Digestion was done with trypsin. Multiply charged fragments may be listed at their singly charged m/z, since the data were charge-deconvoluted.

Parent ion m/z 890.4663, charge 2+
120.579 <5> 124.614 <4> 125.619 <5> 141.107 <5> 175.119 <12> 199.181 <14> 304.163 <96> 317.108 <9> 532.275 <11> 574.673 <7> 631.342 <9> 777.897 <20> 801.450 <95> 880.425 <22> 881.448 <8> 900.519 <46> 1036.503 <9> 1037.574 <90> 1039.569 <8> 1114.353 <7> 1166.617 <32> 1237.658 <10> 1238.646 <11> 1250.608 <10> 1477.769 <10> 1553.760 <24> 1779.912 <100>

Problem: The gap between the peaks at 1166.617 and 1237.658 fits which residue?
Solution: The gap amounts to 71.041; the matching residue is alanine (A) at residue mass 71.037.

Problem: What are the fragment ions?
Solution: y1 175.119 | a2 199.181 | y2 304.163 | internal SND 317.108 | y4 532.275 | y5 631.342 | y7 801.450 | b8 880.425 | y8 900.519 | b10 1036.503 | y9 1037.574 | y10 1166.617 | y11 1237.658 | y14 1553.760

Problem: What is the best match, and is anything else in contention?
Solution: ILSNDAEHVGLVIN(+0.98)ER
Conf.: near certain, 99%

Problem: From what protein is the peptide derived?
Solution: Protein BCCIP homolog (LOC113494719, A0A7E5VKX2, Trichoplusia ni), residues 155 to 170 (not unique: other genes encoding it, 1).

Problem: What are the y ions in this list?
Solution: y1, y2, y4, y5, y7, y8, y9, y10, y11 and y14.